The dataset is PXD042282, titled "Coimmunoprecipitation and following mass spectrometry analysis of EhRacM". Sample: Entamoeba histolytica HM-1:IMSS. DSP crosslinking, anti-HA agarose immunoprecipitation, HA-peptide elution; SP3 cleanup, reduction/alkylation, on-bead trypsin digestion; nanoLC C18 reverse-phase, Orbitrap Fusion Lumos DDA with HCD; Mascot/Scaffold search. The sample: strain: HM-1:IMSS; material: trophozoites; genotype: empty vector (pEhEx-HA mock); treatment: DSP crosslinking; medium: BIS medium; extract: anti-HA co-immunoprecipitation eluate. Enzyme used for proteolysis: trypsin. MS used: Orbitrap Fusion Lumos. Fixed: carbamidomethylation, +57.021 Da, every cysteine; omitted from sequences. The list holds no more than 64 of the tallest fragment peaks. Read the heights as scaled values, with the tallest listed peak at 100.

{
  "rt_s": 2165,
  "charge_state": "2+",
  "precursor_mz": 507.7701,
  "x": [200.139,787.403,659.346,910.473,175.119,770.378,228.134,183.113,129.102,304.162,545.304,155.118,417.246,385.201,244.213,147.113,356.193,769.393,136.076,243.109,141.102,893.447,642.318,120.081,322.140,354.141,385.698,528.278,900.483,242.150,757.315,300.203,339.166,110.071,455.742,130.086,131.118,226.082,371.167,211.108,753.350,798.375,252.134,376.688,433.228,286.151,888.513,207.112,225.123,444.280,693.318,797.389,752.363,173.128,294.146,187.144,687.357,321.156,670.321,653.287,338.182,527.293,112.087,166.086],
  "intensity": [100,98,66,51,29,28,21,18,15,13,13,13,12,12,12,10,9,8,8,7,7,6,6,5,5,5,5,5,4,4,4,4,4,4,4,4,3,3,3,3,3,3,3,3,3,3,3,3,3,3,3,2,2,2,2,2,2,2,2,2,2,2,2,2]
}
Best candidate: NLQNQLER [99%]
PTMs: none
Molecular formula: C41H71N15O15
Monoisotopic mass: 1013.5254 Da
Bond coverage: 7 of 7
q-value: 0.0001
Taxon: Entamoeba histolytica
Precursor neutral mass: 1013.526 Da
Order taken from the database: none
Annotation:
m/z 112.087: immonium R-NH3
m/z 175.119: y1
m/z 200.139: a2
m/z 211.108: b2-NH3
m/z 228.134: b2
m/z 242.150: internal LQ
m/z 243.109: internal QN
m/z 286.151: y2-H2O
m/z 304.162: y2
m/z 338.182: b3-H2O
m/z 339.166: b3-NH3
m/z 356.193: b3
m/z 371.167: internal QNQ
m/z 385.201: y6-H2O²⁺
m/z 417.246: y3
m/z 527.293: y4-H2O
m/z 528.278: y4-NH3
m/z 545.304: y4
m/z 642.318: y5-NH3
m/z 659.346: y5
m/z 769.393: y6-H2O
m/z 770.378: y6-NH3
m/z 787.403: y6
m/z 900.483: y7